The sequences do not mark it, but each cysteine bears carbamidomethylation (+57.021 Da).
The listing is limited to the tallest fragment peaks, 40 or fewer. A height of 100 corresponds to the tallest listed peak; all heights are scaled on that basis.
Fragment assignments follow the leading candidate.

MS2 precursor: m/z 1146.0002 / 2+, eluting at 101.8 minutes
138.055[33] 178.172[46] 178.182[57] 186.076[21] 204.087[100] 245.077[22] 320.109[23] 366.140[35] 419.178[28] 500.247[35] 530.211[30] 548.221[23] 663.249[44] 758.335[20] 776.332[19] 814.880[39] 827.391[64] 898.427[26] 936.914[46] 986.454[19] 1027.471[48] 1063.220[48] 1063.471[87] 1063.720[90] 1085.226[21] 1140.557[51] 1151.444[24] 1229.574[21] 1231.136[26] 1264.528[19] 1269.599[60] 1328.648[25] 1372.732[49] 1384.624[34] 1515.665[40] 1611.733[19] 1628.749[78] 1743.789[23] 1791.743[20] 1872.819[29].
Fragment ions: b8 at 827.391; b11 at 1140.557; b10 at 1027.471; b5 at 500.247; b9 at 898.427; y11 at 1151.444; y17 at 1791.743; b15-H2O at 1611.733; y12 at 1264.528
Interpretation: SLGQNPTEAELQDM[+15.9949]VGEVDADG
ID confidence: uncertain, 60%
Observed mass: 2289.986 Da

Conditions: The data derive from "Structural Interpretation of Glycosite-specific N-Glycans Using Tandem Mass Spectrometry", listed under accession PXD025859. The sample: organism: Mus musculus; material: brain; treatment: sialidase. The proteins were cleaved with trypsin. Fragmentation was carried out by HCD, with Orbitrap Fusion Lumos as the instrument.